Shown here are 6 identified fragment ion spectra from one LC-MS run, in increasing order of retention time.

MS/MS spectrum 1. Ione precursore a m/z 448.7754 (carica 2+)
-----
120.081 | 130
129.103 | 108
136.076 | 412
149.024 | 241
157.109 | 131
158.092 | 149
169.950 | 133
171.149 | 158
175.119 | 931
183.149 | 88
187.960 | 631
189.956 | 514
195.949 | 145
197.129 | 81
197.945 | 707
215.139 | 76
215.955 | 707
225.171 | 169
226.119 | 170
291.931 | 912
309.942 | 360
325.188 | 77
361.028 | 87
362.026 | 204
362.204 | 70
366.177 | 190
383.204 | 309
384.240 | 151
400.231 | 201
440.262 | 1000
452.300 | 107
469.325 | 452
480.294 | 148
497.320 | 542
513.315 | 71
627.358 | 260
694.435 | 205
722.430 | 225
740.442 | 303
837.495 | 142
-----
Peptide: RLNIPQR
Reliability: 0.99
Next best: none found
Assignments:
- 175.12: y1
- 400.23: y3
- 513.32: y4
- 627.36: y5
- 740.44: y6
- 384.24: b3
- 497.32: b4
- 722.43: b6
- 157.11: y1-H2O
- 158.09: y1-NH3
- 383.20: y3-NH3
- 480.29: b4-NH3
- 469.33: a4
- 694.44: a6
- 440.26: precursor-NH3++
- 325.19: internal-NIP

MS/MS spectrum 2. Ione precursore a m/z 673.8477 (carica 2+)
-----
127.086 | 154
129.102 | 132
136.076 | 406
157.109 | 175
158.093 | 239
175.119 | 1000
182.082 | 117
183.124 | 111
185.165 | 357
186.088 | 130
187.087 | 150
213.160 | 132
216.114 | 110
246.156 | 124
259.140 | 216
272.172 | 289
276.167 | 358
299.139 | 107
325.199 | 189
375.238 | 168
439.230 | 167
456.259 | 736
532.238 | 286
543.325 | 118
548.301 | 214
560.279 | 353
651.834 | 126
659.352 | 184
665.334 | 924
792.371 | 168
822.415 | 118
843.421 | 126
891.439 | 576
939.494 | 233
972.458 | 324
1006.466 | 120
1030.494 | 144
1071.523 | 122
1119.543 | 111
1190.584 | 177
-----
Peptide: RALDVGQCEVTR
Reliability: 0.90
Next best: none found
Assignments:
- 175.12: y1
- 276.17: y2
- 375.24: y3
- 792.37: y7
- 891.44: y8
- 1006.47: y9
- 1119.54: y10
- 560.28: y10++
- 1190.58: y11
- 456.26: b4
- 843.42: b8
- 972.46: b9
- 1071.52: b10
- 157.11: y1-H2O
- 158.09: y1-NH3
- 259.14: y2-NH3
- 439.23: b4-NH3
- 665.33: precursor-NH3++
- 186.09: internal-GQ

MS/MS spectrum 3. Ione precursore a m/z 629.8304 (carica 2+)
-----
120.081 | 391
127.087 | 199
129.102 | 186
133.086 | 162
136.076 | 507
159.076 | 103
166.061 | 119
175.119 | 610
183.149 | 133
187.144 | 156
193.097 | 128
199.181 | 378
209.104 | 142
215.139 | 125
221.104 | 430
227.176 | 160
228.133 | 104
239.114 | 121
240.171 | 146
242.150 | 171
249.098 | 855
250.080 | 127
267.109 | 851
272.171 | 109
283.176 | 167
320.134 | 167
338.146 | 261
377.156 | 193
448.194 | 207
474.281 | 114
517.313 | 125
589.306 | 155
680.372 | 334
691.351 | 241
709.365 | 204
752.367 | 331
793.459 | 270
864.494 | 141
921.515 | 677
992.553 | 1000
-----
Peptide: EHAGAIYSAIAR
Reliability: 0.99
Next best: none found
Assignments:
- 175.12: y1
- 517.31: y5
- 680.37: y6
- 793.46: y7
- 864.49: y8
- 921.52: y9
- 992.55: y10
- 267.11: b2
- 338.15: b3
- 249.10: b2-H2O
- 320.13: b3-H2O
- 377.16: b4-H2O
- 448.19: b5-H2O
- 239.11: a2
- 159.08: internal-SA
- 209.10: internal-HA
- 242.15: internal-GAI
- 136.08: Y immonium

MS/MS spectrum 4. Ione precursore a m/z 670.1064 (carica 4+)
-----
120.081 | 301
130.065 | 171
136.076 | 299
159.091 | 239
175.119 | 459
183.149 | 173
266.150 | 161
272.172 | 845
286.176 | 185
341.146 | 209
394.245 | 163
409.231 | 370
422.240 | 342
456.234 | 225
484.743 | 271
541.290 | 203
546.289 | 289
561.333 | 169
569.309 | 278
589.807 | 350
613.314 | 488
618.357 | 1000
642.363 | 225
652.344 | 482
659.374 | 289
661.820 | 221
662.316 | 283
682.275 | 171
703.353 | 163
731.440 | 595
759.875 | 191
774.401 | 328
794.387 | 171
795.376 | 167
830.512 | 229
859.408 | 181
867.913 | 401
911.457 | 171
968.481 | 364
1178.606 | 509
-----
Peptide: LANHNRPEFVPENSELVLGTLTAR
Reliability: 0.90
Next best: none found
Assignments:
- 175.12: y1
- 561.33: y5
- 618.36: y6
- 731.44: y7
- 830.51: y8
- 1178.61: b10
- 589.81: b10++
- 759.88: b13++
- 867.91: b15++
- 794.39: b14-H2O++
- 286.18: internal-LTA
- 341.15: internal-PEN
- 120.08: F immonium

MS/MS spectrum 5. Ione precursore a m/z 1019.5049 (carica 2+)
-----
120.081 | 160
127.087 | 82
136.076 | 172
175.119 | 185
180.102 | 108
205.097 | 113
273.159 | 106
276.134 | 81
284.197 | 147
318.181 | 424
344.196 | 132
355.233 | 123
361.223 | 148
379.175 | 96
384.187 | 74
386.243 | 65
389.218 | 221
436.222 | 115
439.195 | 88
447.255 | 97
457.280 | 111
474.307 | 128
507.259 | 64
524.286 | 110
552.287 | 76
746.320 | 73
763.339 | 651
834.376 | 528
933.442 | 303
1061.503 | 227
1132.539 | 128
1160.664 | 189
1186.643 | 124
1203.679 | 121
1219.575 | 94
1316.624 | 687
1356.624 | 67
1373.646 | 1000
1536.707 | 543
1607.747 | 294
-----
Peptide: FGILAYGPSAQVAPSAETCR
Reliability: 0.90
Next best: none found
Assignments:
- 175.12: y1
- 379.18: y3
- 763.34: y7
- 834.38: y8
- 933.44: y9
- 1061.50: y10
- 1132.54: y11
- 1219.58: y12
- 1316.62: y13
- 1373.65: y14
- 1536.71: y15
- 1607.75: y16
- 205.10: b2
- 318.18: b3
- 746.32: y7-NH3
- 1356.62: y14-NH3
- 284.20: internal-GIL
- 355.23: internal-GILA
- 384.19: internal-PSAQ
- 120.08: F immonium
- 136.08: Y immonium

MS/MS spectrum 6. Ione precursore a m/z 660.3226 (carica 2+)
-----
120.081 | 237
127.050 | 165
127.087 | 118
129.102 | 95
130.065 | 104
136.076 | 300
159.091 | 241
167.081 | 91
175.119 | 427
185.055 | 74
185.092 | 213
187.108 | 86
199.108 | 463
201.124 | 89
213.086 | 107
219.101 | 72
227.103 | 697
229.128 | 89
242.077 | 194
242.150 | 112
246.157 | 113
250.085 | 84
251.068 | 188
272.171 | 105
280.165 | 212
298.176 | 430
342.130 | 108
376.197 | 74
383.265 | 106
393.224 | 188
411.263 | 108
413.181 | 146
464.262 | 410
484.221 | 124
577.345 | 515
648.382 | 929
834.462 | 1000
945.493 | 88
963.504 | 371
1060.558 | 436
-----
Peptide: GSDPEWALAFAR
Reliability: 0.99
Next best: none found
Assignments:
- 175.12: y1
- 246.16: y2
- 393.22: y3
- 464.26: y4
- 577.35: y5
- 648.38: y6
- 834.46: y7
- 963.50: y8
- 1060.56: y9
- 229.13: y2-NH3
- 376.20: y3-NH3
- 945.49: y8-H2O
- 127.05: b2-H2O
- 242.08: b3-H2O
- 185.09: internal-DP-CO
- 199.11: internal-PE-CO
- 213.09: internal-DP
- 227.10: internal-PE
- 342.13: internal-DPE
- 413.18: internal-PEW
- 484.22: internal-PEWA
- 120.08: F immonium
- 159.09: W immonium

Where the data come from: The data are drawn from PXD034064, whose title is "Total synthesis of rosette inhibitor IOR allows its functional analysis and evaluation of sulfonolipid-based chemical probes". The protease used was trypsin.